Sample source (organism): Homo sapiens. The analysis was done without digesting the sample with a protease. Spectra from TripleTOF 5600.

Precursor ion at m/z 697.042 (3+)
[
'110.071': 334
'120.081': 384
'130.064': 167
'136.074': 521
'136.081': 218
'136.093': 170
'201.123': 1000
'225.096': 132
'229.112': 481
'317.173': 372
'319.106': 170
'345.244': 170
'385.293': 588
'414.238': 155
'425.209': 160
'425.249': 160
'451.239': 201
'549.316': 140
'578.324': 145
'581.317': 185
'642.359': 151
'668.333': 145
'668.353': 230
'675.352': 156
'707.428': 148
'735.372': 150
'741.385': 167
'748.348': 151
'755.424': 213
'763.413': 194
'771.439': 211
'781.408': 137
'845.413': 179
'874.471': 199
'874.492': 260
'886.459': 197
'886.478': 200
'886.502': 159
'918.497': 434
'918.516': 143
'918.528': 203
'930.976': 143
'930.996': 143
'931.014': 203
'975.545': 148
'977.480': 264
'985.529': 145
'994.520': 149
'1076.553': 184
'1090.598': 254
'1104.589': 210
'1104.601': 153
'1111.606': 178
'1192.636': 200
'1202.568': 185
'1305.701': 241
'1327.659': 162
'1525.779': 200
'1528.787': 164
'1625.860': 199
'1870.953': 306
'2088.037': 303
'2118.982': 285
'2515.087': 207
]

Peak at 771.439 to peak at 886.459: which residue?
Here the gap is 115.020, a match for aspartate (D) with its residue mass of 115.027.

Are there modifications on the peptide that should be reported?
No.

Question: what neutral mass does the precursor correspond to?
2088.104 Da, from (m/z − 1.00728) × 3.

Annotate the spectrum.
{"y7": 771.44, "y8": 886.46, "y9": 985.53, "y15²⁺": 874.47, "y16²⁺": 931.00, "b2": 229.11, "b6": 642.36, "b7": 755.42, "b8": 918.50, "b9": 1104.59, "b16": 1870.95, "y4-H2O": 425.21, "b8-NH3²⁺": 451.24, "a2": 201.12, "int LSGR": 414.24, "Imm-H": 110.07, "Imm-Y": 136.07}

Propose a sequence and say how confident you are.
#1 DLLSGRLYWVDSKLHSIS (confidence 99%)

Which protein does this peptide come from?
Low-density lipoprotein receptor (LDLR, P01130), residues 569 to 586.

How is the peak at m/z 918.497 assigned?
The ion at m/z 918.497 is b8, corresponding to the first 8 residues (DLLSGRLY), charge 1+.

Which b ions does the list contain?
b2, b6, b7, b8, b9 and b16.